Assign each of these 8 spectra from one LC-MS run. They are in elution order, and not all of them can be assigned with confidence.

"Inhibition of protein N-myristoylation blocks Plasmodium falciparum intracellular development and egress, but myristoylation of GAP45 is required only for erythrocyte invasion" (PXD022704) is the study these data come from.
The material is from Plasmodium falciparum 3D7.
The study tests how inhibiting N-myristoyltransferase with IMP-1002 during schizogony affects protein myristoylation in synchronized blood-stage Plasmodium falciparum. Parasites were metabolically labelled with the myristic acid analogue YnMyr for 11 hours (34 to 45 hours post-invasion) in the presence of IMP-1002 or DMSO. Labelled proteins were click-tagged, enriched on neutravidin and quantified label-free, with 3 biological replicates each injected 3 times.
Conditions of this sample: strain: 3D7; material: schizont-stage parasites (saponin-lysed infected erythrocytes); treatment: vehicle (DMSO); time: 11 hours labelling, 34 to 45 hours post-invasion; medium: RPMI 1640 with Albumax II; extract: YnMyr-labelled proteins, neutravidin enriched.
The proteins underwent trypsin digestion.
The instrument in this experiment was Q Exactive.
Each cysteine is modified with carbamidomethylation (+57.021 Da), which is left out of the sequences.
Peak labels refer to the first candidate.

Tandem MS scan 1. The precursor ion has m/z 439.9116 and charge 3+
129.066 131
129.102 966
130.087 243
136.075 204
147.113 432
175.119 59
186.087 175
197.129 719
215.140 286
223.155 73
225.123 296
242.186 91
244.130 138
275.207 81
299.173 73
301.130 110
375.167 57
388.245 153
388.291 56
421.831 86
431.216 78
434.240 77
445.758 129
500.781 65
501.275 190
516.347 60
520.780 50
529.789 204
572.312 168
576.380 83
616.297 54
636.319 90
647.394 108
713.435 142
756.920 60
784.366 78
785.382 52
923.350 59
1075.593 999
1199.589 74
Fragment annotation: y1 at 147.113 | y2 at 275.207 | y3 at 388.291 | y4 at 516.347 | y5 at 647.394 | y6++ at 388.245 | y7++ at 445.758 | y9 at 1075.593 | y1-H2O at 129.102 | y1-NH3 at 130.087 | y8-H2O++ at 500.781 | y8-NH3++ at 501.275 | y9-NH3++ at 529.789 | b2-H2O at 225.123 | b7-H2O at 784.366 | a2 at 215.140 | precursor-NH3+++ at 434.240 | internal-GQ at 186.087 | internal-IK at 242.186 | internal-DK at 244.130 | internal-LGQ at 299.173 | internal-DKM at 375.167
Potential peptides:
* ELGQDKMQIKK | very high, 99%
Formula: C56H100N16O18S
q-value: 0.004
Stretches of unproven order: E1-L2, G3-Q4

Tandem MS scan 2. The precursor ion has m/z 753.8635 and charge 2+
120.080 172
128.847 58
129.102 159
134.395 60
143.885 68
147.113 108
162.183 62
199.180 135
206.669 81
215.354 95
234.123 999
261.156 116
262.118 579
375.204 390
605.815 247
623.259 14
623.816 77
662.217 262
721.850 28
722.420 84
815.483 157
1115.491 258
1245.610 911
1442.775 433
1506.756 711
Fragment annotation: y1 at 147.113 | y2 at 261.156 | y10 at 1245.610 | b2 at 262.118 | b3 at 375.204 | y1-H2O at 129.102 | y9-NH3 at 1115.491 | a2 at 234.123 | immonium F at 120.080
Potential peptides:
* NFIQDEQQDKNK | moderate, 80%

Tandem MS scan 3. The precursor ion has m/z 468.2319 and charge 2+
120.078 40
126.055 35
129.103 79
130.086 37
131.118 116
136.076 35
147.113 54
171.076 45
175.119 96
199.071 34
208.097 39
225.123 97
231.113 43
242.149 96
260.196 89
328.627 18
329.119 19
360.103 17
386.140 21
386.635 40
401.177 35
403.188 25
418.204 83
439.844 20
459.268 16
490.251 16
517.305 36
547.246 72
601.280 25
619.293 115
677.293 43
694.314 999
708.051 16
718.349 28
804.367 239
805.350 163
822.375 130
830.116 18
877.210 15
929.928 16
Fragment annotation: y1 at 175.119 | y3 at 418.204 | y4 at 547.246 | y5 at 694.314 | y6 at 822.375 | b2 at 242.149 | y3-NH3 at 401.177 | y5-NH3 at 677.293 | y6-H2O at 804.367 | y6-NH3 at 805.350 | b2-NH3 at 225.123
Potential peptides:
* IQFENER | high, 95%
Formula: C40H62N12O14
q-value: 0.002
Stretches of unproven order: N5-E6

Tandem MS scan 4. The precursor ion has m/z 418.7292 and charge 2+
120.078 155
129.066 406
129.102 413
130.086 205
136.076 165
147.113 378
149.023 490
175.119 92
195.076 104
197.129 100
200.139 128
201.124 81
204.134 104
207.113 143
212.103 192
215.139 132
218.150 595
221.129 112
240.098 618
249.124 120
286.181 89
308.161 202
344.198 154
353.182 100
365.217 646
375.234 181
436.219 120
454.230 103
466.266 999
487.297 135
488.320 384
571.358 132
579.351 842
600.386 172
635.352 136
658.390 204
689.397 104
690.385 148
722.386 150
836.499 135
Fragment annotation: y1 at 147.113 | y2 at 218.150 | y3 at 365.217 | y4 at 466.266 | y5 at 579.351 | y1-H2O at 129.102 | y1-NH3 at 130.086 | y2-H2O at 200.139 | y2-NH3 at 201.124 | y6-H2O at 689.397 | y6-NH3 at 690.385 | b2-H2O at 240.098 | b3-H2O at 353.182 | b4-H2O at 454.230 | internal-LT-H2O at 197.129 | internal-LT at 215.139 | internal-TF-CO at 221.129 | internal-TF at 249.124
Potential peptides:
* EQLTFAK | high, 95%
Formula: C38H61N9O12
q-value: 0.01
Stretches of unproven order: E1-Q2

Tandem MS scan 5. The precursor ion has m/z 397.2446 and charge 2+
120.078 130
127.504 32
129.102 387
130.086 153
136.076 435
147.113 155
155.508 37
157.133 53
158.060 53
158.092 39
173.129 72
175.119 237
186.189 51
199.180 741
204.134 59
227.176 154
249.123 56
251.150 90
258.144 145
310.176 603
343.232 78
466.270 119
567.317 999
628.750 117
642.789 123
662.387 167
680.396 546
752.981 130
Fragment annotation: y1 at 147.113 | y2 at 310.176 | y4 at 466.270 | y5 at 567.317 | y6 at 680.396 | b2 at 227.176 | y1-H2O at 129.102 | y1-NH3 at 130.086 | y6-H2O at 662.387 | a2 at 199.180 | internal-TGV at 258.144 | immonium Y at 136.076
Potential peptides:
* ILTGVYK | high, 85%
Formula: C38H64N8O10
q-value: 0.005
Stretches of unproven order: G4-V5

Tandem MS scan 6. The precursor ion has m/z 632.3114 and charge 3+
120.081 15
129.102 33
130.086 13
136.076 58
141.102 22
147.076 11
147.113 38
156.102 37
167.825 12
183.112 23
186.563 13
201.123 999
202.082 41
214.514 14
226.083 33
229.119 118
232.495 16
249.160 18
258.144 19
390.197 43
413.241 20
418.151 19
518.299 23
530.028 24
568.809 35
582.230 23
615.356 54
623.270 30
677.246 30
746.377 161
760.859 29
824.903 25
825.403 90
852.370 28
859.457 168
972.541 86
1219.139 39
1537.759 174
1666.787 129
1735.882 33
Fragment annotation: y1 at 147.113 | y3 at 390.197 | y4 at 518.299 | y6 at 746.377 | y7 at 859.457 | y8 at 972.541 | y13 at 1537.759 | y14 at 1666.787 | b2 at 229.119 | y1-H2O at 129.102 | y1-NH3 at 130.086 | y2-H2O at 258.144 | y13-NH3++ at 760.859 | y14-H2O++ at 824.903 | y14-NH3++ at 825.403 | a2 at 201.123 | internal-NS at 202.082 | immonium Y at 136.076
Potential peptides:
* DIENSSNYIINNKNEK | very high, 98%
Formula: C79H127N23O31
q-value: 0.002
Stretches of unproven order: D1-I2, N4-Y8, N14-E15

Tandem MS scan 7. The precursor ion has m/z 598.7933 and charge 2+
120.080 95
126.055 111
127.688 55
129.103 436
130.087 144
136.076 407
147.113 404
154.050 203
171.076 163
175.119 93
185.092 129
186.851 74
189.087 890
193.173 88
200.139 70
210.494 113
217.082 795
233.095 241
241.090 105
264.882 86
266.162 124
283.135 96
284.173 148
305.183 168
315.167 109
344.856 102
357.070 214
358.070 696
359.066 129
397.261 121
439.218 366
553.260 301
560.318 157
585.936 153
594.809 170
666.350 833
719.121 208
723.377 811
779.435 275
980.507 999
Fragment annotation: y1 at 147.113 | y3 at 439.218 | y4 at 553.260 | y5 at 666.350 | y6 at 779.435 | y8 at 980.507 | b2 at 217.082 | y1-H2O at 129.103 | y1-NH3 at 130.087 | a2 at 189.087 | internal-SNL at 315.167 | immonium Y at 136.076
Potential peptides:
* SESNLLNYEK | very high, 98%
Formula: C51H81N13O20
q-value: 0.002
Stretches of unproven order: S1-E2, S3-N4, Y8-E9

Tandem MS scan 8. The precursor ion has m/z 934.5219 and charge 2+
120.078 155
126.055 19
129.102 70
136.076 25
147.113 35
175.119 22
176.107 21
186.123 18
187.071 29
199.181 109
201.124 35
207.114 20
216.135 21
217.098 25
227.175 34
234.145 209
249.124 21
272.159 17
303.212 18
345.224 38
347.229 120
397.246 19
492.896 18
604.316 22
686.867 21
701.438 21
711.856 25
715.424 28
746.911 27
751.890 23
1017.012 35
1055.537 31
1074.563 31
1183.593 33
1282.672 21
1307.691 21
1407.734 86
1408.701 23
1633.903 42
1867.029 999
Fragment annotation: nothing assigned
Potential peptides: unassigned